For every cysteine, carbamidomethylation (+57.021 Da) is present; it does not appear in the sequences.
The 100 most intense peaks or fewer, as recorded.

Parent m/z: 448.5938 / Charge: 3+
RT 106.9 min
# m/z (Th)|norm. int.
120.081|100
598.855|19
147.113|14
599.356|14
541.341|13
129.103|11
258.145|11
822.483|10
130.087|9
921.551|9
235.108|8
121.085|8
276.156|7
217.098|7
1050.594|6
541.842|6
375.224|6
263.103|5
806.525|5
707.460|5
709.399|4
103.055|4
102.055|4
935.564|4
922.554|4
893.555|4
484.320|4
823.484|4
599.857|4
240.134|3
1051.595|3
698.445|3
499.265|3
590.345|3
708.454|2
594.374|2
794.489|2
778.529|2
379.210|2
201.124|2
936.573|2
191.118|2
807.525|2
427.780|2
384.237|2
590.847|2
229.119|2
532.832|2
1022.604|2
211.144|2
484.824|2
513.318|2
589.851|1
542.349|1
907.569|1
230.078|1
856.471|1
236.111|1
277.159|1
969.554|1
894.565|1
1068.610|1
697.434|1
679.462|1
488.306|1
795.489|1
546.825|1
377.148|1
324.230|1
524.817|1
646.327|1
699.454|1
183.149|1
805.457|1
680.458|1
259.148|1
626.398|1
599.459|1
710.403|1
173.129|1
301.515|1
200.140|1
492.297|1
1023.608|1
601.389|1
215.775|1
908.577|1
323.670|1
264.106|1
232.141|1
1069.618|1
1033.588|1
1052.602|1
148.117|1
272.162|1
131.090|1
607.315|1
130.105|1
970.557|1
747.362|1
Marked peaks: y1 +K 147.113; y2 +E 276.156; y3 +V 375.224; y4 +I 488.306; y5 +L 601.389; y6 +P 698.445; y7^2 +R 427.780; y8^2 +L 484.320; y9^2 +N 541.341; y10^2 +D 598.855; b2 +FD 263.103; b3 +N 377.148; b5 +LR 646.327; b5^2 323.670; b7 +PL 856.471; b8 +I 969.554; y1-H2O 129.103; y1-NH3 130.087; y2-H2O 258.145; y9-NH3^2 532.832; y10-H2O^2 589.851; y10-NH3^2 590.345; a2 235.108; internal PL-CO 183.149; internal VE-CO 201.124; internal PL 211.144; internal VE 229.119; internal DN 230.078; internal PLI 324.230; internal NLR 384.237; internal DNLR 499.265; Imm-E 102.055; Imm-F 120.081; Imm-F isotope 121.085; y1-H2O isotope 130.105; y1-NH3 isotope 131.090; y1 isotope 148.117; a2 isotope 236.111; y2-H2O isotope 259.148; b2 isotope 264.106; y2 isotope 277.159; y8^2 isotope 484.824; y9^2 isotope 541.842; y9^2 2nd isotope 542.349; y10-NH3^2 isotope 590.847; y10^2 isotope 599.356; y10^2 2nd isotope 599.857; y6 isotope 699.454; b8 isotope 970.557
Proposed peptide: FDNLRPLIVEK - 0.99
Modifications: none; Calculated mass: 1342.7609 Da; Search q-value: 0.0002; Protein match: Coatomer subunit beta (COPB1, Q5ZIA5); Location: 431-441

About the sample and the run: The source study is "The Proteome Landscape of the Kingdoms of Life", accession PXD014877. The sample: organism: Gallus gallus; fraction: high-pH fraction 7. Proteins were cut into peptides with trypsin. The fragmentation method was HCD, and the measurements were made on Q Exactive.